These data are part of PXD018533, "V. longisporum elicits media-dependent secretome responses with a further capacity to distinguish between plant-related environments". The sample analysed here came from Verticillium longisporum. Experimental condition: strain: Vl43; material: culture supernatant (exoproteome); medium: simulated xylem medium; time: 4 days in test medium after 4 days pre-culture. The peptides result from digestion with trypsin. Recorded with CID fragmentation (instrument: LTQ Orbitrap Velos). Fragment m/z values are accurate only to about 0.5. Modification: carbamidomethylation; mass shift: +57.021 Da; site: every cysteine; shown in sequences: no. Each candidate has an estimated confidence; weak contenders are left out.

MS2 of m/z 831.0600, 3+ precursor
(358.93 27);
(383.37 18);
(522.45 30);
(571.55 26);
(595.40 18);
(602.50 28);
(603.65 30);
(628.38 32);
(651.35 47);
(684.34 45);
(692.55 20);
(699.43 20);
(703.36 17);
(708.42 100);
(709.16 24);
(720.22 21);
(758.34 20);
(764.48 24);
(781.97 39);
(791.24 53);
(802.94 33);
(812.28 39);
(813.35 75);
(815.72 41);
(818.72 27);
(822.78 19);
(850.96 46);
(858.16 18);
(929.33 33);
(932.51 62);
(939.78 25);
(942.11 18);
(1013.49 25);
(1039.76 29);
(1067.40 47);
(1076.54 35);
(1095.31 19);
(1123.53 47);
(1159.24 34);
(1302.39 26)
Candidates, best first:
- VEDGVQYGDLPEFLDYEYIAR: 0.99
Elemental formula: C114H163N25O38
Theoretical neutral mass: 2490.1591 Da
Error: -0.4 ppm
Matched intensity: 51%
Order taken from the database: V1-Q6, D9-L10, P11-E12, F13-L14, D15-Y16
Ion assignments: 708.42 -> y11²⁺ | 932.51 -> y15²⁺ | 791.24 -> b7 | 651.35 -> y5 | 1123.53 -> b19²⁺ | 1067.40 -> b18²⁺ | 850.96 -> y14²⁺ | 781.97 -> b14²⁺ | 1076.54 -> b10 | 1159.24 -> b20²⁺ | 929.33 -> y7 | 628.38 -> b6 | 522.45 -> y4 | 1302.39 -> b12 | 699.43 -> y11-H2O²⁺ | 822.78 -> y13²⁺ | 595.40 -> y9²⁺